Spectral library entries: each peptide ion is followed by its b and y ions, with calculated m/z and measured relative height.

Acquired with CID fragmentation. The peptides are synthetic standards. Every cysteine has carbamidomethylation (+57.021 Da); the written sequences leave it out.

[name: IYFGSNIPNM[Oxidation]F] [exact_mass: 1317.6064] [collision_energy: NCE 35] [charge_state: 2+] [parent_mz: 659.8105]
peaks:
(277.155,30) <b2> / (313.122,60) <y2> / (424.223,50) <b3> /
(427.165,20) <y3> / (481.245,20) <b4> / (524.217,1000) <y4> /
(568.277,80) <b5> / (637.301,200) <y5> / (682.320,70) <b6> /
(751.344,40) <y6> / (795.404,760) <b7> / (838.376,30) <y7> /
(892.456,10) <b8> / (895.398,40) <y8> / (1006.499,50) <b9> /
(1042.466,20) <y9> / (1153.535,40) <b10>

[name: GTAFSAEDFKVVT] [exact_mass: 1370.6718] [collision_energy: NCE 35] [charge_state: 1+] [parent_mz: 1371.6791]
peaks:
(446.297,10) <y4> / (593.366,40) <y5> / (664.294,20) <b7> /
(708.393,20) <y6> / (779.321,60) <b8> / (908.472,120) <y8> /
(926.389,130) <b9> / (995.504,20) <y9> / (1054.484,110) <b10> /
(1142.573,10) <y10> / (1153.552,810) <b11> / (1213.610,10) <y11> /
(1252.621,1000) <b12>

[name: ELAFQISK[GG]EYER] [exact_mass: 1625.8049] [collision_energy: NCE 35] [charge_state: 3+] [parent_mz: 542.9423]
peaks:
(175.119,20) <y1> / (234.116,10) <y3^2> / (243.134,20) <b2> /
(298.637,20) <y4^2> / (304.162,70) <y2> / (419.706,360) <y5^2> /
(461.239,10) <b4> / (463.222,1000) <y6^2> / (467.225,240) <y3> /
(516.280,20) <b8^2> / (519.764,430) <y7^2> / (583.794,530) <y8^2> /
(596.267,240) <y4> / (657.328,330) <y9^2> / (692.846,260) <y10^2>

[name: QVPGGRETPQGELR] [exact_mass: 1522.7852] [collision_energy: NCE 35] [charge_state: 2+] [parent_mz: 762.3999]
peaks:
(288.203,750) <y2> / (618.802,250) <b12^2> / (648.836,875) <y12^2> /
(698.371,625) <y13^2> / (699.378,500) <y6> / (724.374,250) <b7> /
(800.426,500) <y7> / (929.469,250) <y8> / (1236.597,1000) <b12> /
(1349.681,250) <b13>

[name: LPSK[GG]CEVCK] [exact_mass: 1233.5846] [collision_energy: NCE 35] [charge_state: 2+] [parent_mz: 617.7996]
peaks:
(211.144,10) <b2> / (298.176,10) <b3> / (307.143,80) <y2> /
(406.212,40) <y3> / (469.215,20) <y6^2> / (512.731,200) <y7^2> /
(535.254,30) <y4> / (540.314,40) <b4> / (544.747,20) <b8^2> /
(561.258,1000) <y8^2> / (695.285,130) <y5> / (700.345,20) <b5> /
(829.387,50) <b6> / (928.456,80) <b7> / (937.423,60) <y6> /
(1024.455,120) <y7> / (1088.486,40) <b8> / (1121.508,20) <y8>

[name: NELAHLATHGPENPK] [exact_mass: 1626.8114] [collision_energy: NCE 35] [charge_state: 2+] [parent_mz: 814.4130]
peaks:
(244.166,70) <y2> / (357.177,160) <b3> / (358.208,110) <y3> /
(425.725,10) <b8^2> / (428.214,70) <b4> / (494.254,20) <b9^2> /
(522.765,20) <b10^2> / (532.280,20) <y10^2> / (565.273,280) <b5> /
(571.291,30) <b11^2> / (584.304,260) <y5> / (600.810,300) <y11^2> /
(636.328,280) <y12^2> / (641.325,610) <y6> / (678.357,600) <b6> /
(692.834,870) <b13^2> / (741.360,120) <b14^2> / (749.394,380) <b7> /
(757.392,80) <y14^2> / (778.384,420) <y7> / (850.442,170) <b8> /
(879.432,440) <y8> / (950.469,1000) <y9> / (987.501,350) <b9> /
(1044.522,270) <b10> / (1063.553,530) <y10> / (1141.575,10) <b11> /
(1200.612,450) <y11> / (1270.617,250) <b12> / (1271.649,240) <y12> /
(1384.733,520) <y13> / (1481.713,20) <b14>

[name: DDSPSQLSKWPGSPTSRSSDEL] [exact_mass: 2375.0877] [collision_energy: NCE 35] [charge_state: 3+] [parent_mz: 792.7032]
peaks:
(231.061,59) <b2> / (318.093,29) <b3> / (397.188,29) <y7^2> /
(479.727,118) <b9^2> / (496.238,353) <y9^2> / (502.178,29) <b5> /
(539.754,176) <y10^2> / (550.235,88) <y5> / (572.767,206) <b10^2> /
(616.791,823) <y12^2> / (621.293,176) <b11^2> / (630.237,118) <b6> /
(649.804,853) <b12^2> / (693.320,853) <b13^2> / (706.337,294) <y6> /
(709.831,1000) <y13^2> / (741.847,176) <b14^2> / (743.321,941) <b7> /
(773.878,206) <y14^2> / (817.394,765) <y15^2> / (830.353,118) <b8> /
(835.886,59) <b16^2> / (873.936,471) <y16^2> / (894.416,88) <y8> /
(913.937,88) <b17^2> / (937.966,147) <y17^2> / (957.453,500) <b18^2> /
(958.448,265) <b9> / (981.482,118) <y18^2> / (991.469,647) <y9> /
(1000.969,88) <b19^2> / (1030.008,706) <y19^2> / (1058.483,323) <b20^2> /
(1073.524,294) <y20^2> / (1078.501,147) <y10> / (1123.004,441) <b21^2> /
(1135.523,206) <y11> / (1144.527,559) <b10> / (1232.575,265) <y12> /
(1298.601,88) <b12> / (1385.633,88) <b13>